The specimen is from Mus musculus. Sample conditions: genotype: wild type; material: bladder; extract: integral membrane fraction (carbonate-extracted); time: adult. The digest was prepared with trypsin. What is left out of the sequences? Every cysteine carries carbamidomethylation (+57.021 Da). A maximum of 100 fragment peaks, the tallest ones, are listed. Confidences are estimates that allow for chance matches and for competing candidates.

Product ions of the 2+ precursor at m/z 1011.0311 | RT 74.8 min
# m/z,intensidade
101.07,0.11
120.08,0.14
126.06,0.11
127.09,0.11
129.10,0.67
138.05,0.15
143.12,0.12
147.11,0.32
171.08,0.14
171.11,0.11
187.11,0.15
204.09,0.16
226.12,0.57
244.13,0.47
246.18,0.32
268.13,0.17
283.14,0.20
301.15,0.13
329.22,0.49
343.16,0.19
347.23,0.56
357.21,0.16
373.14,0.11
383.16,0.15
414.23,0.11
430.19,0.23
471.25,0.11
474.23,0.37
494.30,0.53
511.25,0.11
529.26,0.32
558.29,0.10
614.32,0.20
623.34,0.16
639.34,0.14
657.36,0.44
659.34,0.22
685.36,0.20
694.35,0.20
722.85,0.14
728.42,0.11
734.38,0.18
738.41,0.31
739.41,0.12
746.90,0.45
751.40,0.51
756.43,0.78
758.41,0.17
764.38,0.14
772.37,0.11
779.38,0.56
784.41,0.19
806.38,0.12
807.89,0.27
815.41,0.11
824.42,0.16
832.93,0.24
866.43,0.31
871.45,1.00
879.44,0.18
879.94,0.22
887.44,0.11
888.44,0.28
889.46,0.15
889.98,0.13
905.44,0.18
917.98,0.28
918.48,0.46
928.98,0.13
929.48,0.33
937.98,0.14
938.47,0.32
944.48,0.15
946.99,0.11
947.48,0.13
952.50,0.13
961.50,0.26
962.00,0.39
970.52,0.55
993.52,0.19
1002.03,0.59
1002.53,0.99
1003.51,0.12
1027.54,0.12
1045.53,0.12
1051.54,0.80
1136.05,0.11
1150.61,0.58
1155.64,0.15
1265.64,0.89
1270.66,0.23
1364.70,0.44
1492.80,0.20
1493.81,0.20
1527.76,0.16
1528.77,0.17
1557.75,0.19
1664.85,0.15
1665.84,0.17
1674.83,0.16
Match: VSGLGDKVDVGKDQEFTVK - 0.99
PTMs: none; Monoisotopic mass: 2020.0477 Da; Error: -0.0 ppm; Explained intensity: 73%; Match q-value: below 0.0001; Organism: Mus musculus
Assignments: imm Q 101.07 | imm F 120.08 | y1-H2O 129.10 | int(GL-CO) 143.12 | y1 147.11 | int(GL) 171.11 | b2 187.11 | b3-H2O 226.12 | b3 244.13 | y2 246.18 | int(GDK) 301.15 | y3-H2O 329.22 | int(GLGD) 343.16 | y3 347.23 | b4 357.21 | int(DQE) 373.14 | b5 414.23 | y4 494.30 | b6-H2O 511.25 | b6 529.26 | y5 623.34 | b7-H2O 639.34 | b7 657.36 | a8 728.42 | y6-NH3 734.38 | b8-H2O 738.41 | y13++ 746.90 | y6 751.40 | b8 756.43 | b15++ 764.38 | y15-NH3++ 824.42 | y15++ 832.93 | y7 866.43 | b9 871.45 | b17-H2O++ 879.44 | b17-NH3++ 879.94 | b17++ 888.44 | y17++ 917.98 | y17++ 13C 918.48 | b18-H2O++ 928.98 | b18++ 937.98 | y18++ 961.50 | y18++ 13C 962.00 | b10 970.52 | precursor-H2O++ 1002.03 | precursor-NH3++ 1002.53 | b11 1027.54 | y9 1051.54 | y10 1150.61 | b12 1155.64 | y11 1265.64 | b13 1270.66 | y12 1364.70 | y13 1492.80 | y13 13C 1493.81 | b15 1527.76 | b15 13C 1528.77 | y15 1664.85 | b16 1674.83